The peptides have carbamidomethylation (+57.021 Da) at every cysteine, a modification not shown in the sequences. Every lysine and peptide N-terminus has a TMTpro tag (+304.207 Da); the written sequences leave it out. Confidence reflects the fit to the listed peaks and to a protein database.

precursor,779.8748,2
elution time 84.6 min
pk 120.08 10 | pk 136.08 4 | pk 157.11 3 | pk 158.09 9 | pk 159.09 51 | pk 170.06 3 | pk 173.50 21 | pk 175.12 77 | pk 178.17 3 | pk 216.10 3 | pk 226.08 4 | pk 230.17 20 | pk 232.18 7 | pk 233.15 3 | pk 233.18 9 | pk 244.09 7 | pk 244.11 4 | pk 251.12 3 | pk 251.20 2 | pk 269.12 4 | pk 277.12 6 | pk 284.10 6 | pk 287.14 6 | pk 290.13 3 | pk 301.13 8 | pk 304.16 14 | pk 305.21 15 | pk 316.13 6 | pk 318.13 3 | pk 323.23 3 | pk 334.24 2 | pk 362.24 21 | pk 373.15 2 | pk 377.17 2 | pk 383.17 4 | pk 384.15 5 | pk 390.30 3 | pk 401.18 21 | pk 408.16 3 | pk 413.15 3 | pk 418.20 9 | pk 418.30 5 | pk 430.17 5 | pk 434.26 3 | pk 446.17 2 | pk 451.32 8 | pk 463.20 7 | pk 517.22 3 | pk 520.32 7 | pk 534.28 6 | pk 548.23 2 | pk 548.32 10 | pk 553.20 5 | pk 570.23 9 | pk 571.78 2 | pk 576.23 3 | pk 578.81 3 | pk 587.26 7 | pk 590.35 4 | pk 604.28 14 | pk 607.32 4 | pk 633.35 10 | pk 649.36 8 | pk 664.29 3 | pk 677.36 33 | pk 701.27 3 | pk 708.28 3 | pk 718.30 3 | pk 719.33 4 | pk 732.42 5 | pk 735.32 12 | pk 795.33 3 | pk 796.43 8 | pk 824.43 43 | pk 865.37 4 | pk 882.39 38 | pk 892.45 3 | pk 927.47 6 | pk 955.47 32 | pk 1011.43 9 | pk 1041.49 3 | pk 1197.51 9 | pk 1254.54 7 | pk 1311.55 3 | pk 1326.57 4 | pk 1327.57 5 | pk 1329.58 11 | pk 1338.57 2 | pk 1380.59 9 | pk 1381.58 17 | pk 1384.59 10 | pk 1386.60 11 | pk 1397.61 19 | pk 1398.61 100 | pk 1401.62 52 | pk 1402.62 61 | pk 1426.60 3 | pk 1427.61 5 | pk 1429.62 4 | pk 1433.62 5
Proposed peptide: GWEFMWNER (confidence 0.99)
Mods: only the fixed ones
Molecular formula: C66[13C]7H100N16[15N]2O18S
Theoretical neutral mass: 1557.7359 Da
Precursor neutral mass: 1557.735 Da
Marked peaks: 120.08 is F immonium, 157.11 is y1-H2O, 158.09 is y1-NH3, 159.09 is W immonium, 175.12 is y1, 216.10 is int. NE-CO, 226.08 is int. NE-H2O, 244.09 is int. NE, 277.12 is int. EF, 287.14 is y2-NH3, 290.13 is int. MW-CO, 301.13 is int. WN, 304.16 is y2, 305.21 is intact tag, 316.13 is int. WE, 318.13 is int. MW, 334.24 is a1, 362.24 is b1, 401.18 is y3-NH3, 408.16 is int. EFM, 418.20 is y3, 430.17 is int. WNE, 463.20 is int. WEF, 520.32 is a2, 548.32 is b2, 587.26 is y4-NH3, 604.28 is y4, 649.36 is a3, 677.36 is b3, 718.30 is y5-NH3, 735.32 is y5, 796.43 is a4, 824.43 is b4, 865.37 is y6-NH3, 882.39 is y6, 927.47 is a5, 955.47 is b5, 1011.43 is y7, 1197.51 is y8

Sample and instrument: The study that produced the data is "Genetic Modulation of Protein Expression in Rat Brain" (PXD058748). Source species: Rattus norvegicus. Recorded for this sample: material: whole brain. Proteins were proteolysed with trypsin. These are HCD spectra acquired on Orbitrap Fusion.